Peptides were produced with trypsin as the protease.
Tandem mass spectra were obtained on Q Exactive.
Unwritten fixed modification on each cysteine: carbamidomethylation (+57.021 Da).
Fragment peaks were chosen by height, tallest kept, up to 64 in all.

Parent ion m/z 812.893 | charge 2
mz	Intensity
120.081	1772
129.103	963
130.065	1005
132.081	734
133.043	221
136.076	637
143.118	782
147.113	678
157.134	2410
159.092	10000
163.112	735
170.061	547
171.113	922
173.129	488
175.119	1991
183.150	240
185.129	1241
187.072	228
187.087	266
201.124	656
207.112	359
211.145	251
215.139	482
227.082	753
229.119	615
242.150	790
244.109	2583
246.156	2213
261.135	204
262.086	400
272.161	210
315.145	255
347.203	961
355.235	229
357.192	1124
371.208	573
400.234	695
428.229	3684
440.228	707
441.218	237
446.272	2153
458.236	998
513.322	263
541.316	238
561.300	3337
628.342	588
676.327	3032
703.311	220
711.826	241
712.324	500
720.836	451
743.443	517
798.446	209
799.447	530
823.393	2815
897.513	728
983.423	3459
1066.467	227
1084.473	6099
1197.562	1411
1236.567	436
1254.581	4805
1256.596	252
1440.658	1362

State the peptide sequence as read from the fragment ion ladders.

The precursor is at m/z 812.893, its charge is 2+, and its neutral mass is 1623.771 Da.

The y-ion series, read from the C-terminus, with a start of 19.018 (water plus a proton):
y1 175.119: +156.101 = R
y2 246.156: +71.037 = A
y3 347.203: +101.047 = T
y4 446.272: +99.069 = V
y5 561.300: +115.028 = D
y6 676.327: +115.027 = tentatively D
y7 823.393: +147.066 = F
y8 983.423: +160.030 = C(+57.02)
y9 1084.473: +101.050 = T
y10 1197.562: +113.089 = L/I
y11 1254.581: +57.019 = G
y12 1440.658: +186.077 = W
What remains between the final y ion and the whole peptide (MH+)? 184.12 = a gap consistent with A + L/I

b series (read from the N-terminus; start 1.007, a proton):
b2 185.129: +184.122 = a gap consistent with A + L/I
b3 371.208: +186.079 = W
b4 428.229: +57.021 = G
b5 541.316: +113.087 = L/I

That gives {184.122}WGLTCF{115.027}DVTAR; these steps do not settle the rest. Mass does not tell L from I, so L stands for either.

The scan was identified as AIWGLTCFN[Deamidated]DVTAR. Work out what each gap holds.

Gap 184.122 -> AI (184.121)
Gap 115.027 -> N[Deamidated] (115.027)
Calculated mass 1623.772 Da; observed 1623.771 Da.

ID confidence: 99%
Annotation:
175.119: y1+
246.156: y2+
347.203: y3+
446.272: y4+
561.300: y5+
676.327: y6+
823.393: y7+
983.423: y8+
1084.473: y9+
1197.562: y10+
1254.581: y11+
1440.658: y12+
720.836: y12++
185.129: b2+
371.208: b3+
428.229: b4+
541.316: b5+
1066.467: y9-H2O+
1236.567: y11-H2O+
711.826: y12-H2O++
712.324: y12-NH3++
157.134: a2+
400.234: a4+
513.322: a5+
143.118: int GL-CO
171.113: int GL
173.129: int VT-CO
201.124: int VT
215.139: int LT
244.109: int WG
262.086: int TC
272.161: int GLT
357.192: int IWG
120.081: immonium F
133.043: immonium C(cam)
159.092: immonium W